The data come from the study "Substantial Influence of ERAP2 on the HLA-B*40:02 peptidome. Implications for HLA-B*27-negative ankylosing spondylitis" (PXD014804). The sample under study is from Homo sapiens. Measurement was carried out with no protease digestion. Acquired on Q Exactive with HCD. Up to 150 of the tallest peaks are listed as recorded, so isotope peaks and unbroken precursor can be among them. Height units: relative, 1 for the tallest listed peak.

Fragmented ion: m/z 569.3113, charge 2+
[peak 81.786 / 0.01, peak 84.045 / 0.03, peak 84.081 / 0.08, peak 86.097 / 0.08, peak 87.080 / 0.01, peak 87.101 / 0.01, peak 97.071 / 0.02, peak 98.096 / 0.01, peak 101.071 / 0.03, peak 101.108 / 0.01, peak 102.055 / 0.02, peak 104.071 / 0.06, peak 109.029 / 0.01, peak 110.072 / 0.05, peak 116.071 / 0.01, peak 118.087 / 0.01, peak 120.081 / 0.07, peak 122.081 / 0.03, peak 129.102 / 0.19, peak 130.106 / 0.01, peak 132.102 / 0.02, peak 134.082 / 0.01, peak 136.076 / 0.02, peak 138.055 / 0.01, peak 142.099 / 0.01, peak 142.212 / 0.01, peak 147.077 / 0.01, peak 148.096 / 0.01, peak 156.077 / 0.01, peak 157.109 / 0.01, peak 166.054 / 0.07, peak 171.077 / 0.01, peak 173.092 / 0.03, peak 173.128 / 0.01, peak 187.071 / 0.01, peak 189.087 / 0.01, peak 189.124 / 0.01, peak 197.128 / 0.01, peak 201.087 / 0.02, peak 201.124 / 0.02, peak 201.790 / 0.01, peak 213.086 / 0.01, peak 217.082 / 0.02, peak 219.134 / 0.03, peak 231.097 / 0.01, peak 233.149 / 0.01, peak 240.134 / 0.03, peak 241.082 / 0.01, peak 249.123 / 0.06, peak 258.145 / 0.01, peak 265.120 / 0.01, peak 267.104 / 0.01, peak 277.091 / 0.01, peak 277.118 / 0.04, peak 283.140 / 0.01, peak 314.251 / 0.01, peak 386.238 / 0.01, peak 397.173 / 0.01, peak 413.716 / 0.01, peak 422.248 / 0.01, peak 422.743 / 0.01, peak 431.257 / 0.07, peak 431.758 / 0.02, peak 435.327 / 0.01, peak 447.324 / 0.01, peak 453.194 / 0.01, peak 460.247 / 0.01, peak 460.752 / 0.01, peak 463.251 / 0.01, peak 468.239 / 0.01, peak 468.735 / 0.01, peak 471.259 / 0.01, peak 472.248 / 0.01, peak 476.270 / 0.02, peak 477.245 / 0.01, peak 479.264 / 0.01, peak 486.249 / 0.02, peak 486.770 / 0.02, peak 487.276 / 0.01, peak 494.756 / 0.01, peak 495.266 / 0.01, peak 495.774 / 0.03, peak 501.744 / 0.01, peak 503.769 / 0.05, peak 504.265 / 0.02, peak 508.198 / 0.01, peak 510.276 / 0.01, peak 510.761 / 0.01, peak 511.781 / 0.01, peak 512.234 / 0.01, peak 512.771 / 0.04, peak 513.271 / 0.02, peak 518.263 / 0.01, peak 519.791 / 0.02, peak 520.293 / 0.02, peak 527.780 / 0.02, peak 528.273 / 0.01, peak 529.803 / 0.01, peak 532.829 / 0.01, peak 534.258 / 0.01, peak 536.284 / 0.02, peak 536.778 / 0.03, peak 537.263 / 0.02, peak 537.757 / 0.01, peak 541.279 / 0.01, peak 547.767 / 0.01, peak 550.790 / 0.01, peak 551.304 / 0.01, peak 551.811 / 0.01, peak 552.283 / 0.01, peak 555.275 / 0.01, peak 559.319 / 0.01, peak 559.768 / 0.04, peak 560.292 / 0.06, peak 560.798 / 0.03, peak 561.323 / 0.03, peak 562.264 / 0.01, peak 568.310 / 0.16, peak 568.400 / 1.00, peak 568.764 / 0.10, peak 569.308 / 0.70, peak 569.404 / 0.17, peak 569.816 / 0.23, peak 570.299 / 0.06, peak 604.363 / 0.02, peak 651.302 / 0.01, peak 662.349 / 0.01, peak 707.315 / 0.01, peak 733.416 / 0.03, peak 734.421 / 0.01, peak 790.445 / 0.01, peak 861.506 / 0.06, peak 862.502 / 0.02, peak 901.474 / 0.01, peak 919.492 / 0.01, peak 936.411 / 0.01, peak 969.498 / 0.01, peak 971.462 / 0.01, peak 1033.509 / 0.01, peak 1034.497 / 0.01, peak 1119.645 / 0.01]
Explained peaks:
- 132.10: y1
- 219.13: y2
- 476.27: y4
- 604.36: y5
- 733.42: y6
- 861.51: y7
- 431.26: y7^2
- 495.77: y8^2
- 277.12: b2
- 534.26: b4
- 662.35: b5
- 790.45: b6
- 919.49: b7
- 460.25: b7^2
- 503.77: b8^2
- 201.12: y2-H2O
- 422.25: y7-H2O^2
- 422.74: y7-NH3^2
- 486.77: y8-H2O^2
- 901.47: b7-H2O
- 494.76: b8-H2O^2
- 249.12: a2
- 569.31: p^2
- 386.24: internal KEK
- 84.05: imm(E-H2O)
- 84.08: imm(K-NH3)
- 86.10: imm(L/I)
- 101.11: imm(K)
- 102.06: imm(E)
- 120.08: imm(F)
- 87.10: imm(L/I)+i
- 431.76: y7^2+i
- 460.75: b7^2+i
- 487.28: y8-H2O^2+i
- 734.42: y6+i
- 862.50: y7+i
ID: FEKEKKESL
Confidence: almost certain, 99%
Elemental formula: C51H84N12O17
Calculated mass: 1136.6077 Da
Error: +0.3 ppm
From protein: Sestrin-3 (SESN3, P58005)
Residues: 290-298
Species: Homo sapiens
Measured neutral mass: 1136.608 Da
Order taken from the database: none